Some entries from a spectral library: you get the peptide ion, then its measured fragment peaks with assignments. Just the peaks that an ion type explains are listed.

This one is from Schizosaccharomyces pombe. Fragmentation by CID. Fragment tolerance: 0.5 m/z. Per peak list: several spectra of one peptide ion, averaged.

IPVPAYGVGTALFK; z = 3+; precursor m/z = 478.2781
798.5;6 b8 isotope
797.6;14 b8
774.5;15 y8-H2O
735.5;5 y7
718.5;5 y7-H2O isotope
717.5;11 y7-H2O
699.5;23 b7 isotope
698.4;100 b7
643.8;5 b13^2+
642.3;7 b6 isotope
641.4;24 b6
637.5;21 y6 isotope
636.4;83 y6
619.5;12 y6-H2O isotope
618.4;51 y6-H2O
579.4;9 y5
570.4;9 b12^2+
553.5;13 y11-H2O^2+
427.7;9 b9^2+
399.4;35 b8^2+
396.9;11 y8^2+
387.8;24 y8-H2O^2+
368.2;5 y7^2+
349.8;20 b7^2+
294.2;9 y2
Chance of being right: 99%

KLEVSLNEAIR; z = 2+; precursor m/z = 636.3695
1144.6;25 y10 isotope
1143.5;55 y10
1031.5;27 y9 isotope
1030.5;73 y9
902.5;21 y8 isotope
901.5;56 y8
803.5;30 y7 isotope
802.5;76 y7
715.5;22 y6
627.2;100 precursor-H2O^2+
603.5;9 y5 isotope
602.5;27 y5
572.3;11 y10^2+
470.4;10 b4
359.4;11 y3
353.3;11 b3-H2O
Chance of being right: 99%

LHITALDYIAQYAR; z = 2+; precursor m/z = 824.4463
1473.8;18 b13
1402.7;19 b12
1398.7;47 y12 isotope
1397.6;96 y12
1285.6;40 y11 isotope
1284.6;95 y11
1240.6;15 b11 isotope
1239.6;31 b11
1184.6;17 y10 isotope
1183.6;43 y10
1113.6;39 y9 isotope
1112.6;100 y9
1111.6;53 b10
1041.6;21 b9 isotope
1040.5;64 b9
1000.5;28 y8 isotope
999.4;88 y8
927.5;27 b8
885.6;24 y7 isotope
884.4;69 y7
815.4;43 precursor-H2O^2+
768.0;20 y13^2+
764.4;40 b7
721.4;32 y6
649.4;45 b6
609.5;15 y5 isotope
608.4;71 y5
537.2;48 y4
536.4;39 b5
518.3;17 b5-H2O
409.3;24 y3
364.2;32 b3
251.2;22 b2
Chance of being right: 99%

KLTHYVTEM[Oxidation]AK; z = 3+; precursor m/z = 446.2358
857.4;9 y7
695.4;10 y6 isotope
694.4;31 y6
604.8;61 y10^2+
596.2;29 y5 isotope
595.2;100 y5
548.5;22 y9^2+
498.0;12 y8^2+
494.3;8 y4
480.3;27 b4
463.3;20 b4-NH3
440.6;22 precursor-H2O^3+
429.2;42 y7^2+
413.4;8 b7-H2O^2+
371.9;34 b6^2+
322.3;8 b5^2+
136.1;10 immonium Y
Chance of being right: 99%

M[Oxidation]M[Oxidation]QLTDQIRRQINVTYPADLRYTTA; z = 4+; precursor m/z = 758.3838
1012.8;74 b16^2+
1008.5;23 y9 isotope
1007.5;38 y9
947.9;100 b23^3+
931.2;41 b15^2+
910.6;14 y8
880.7;9 b14^2+
840.5;11 y7 isotope
839.5;19 y7
724.4;20 y6
686.2;10 y12^2+
504.5;27 y9^2+
Chance of being right: 99%

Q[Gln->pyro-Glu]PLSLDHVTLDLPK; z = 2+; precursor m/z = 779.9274
1316.4;24 b12 isotope
1315.4;80 b12
1203.6;43 b11 isotope
1202.5;100 b11
1184.6;6 b11-H2O
1087.8;10 b10
1069.4;7 b10-H2O
1038.5;11 y9 isotope
1037.6;32 y9
974.5;11 b9
922.5;22 y8
874.3;7 b8 isotope
873.3;27 b8
770.8;41 precursor-H2O^2+
746.3;14 a7
687.4;7 y6 isotope
686.4;22 y6
676.3;10 y12^2+
619.7;19 y11^2+
585.3;6 y5
504.3;7 b5-H2O
472.3;8 y4
391.3;6 b4-H2O
357.2;27 y3
244.2;14 y2
Chance of being right: 99%